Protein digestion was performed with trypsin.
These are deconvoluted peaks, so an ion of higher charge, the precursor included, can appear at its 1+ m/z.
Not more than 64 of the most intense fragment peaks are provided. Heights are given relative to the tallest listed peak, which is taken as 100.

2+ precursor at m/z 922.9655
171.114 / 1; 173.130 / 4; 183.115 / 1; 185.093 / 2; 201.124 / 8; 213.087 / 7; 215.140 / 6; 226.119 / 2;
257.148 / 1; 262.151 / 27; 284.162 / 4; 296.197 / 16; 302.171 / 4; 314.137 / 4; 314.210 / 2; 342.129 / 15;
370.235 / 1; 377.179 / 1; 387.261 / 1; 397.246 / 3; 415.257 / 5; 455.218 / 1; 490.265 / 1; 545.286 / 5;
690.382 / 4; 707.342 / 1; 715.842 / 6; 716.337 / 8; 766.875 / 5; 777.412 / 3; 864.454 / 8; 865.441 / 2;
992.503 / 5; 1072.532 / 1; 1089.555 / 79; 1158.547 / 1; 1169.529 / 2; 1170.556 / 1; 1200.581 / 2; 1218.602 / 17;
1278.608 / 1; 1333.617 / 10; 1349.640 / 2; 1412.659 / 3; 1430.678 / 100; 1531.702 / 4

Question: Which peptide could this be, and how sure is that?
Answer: LSLTPDEPQSSSLLDSR
Match confidence: 99%

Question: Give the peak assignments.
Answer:
- 173.13: a2
- 183.12: b2-H2O
- 185.09: internal PD-CO
- 201.12: b2
- 213.09: internal PD
- 215.14: internal LT
- 226.12: internal PQ
- 262.15: y2
- 284.16: internal SLT-H2O
- 296.20: b3-H2O
- 302.17: internal SLT
- 314.14: internal TPD
- 314.21: b3
- 342.13: internal PDE
- 377.18: y3
- 387.26: a4
- 397.25: b4-H2O
- 415.26: b4
- 490.27: y4
- 545.29: y10^2
- 690.38: y6
- 707.34: y13-NH3^2
- 715.84: y13^2
- 777.41: y7
- 864.45: y8
- 992.50: y9
- 1072.53: y10-NH3
- 1089.56: y10
- 1200.58: y11-H2O
- 1218.60: y11
- 1333.62: y12
- 1412.66: y13-H2O
- 1430.68: y13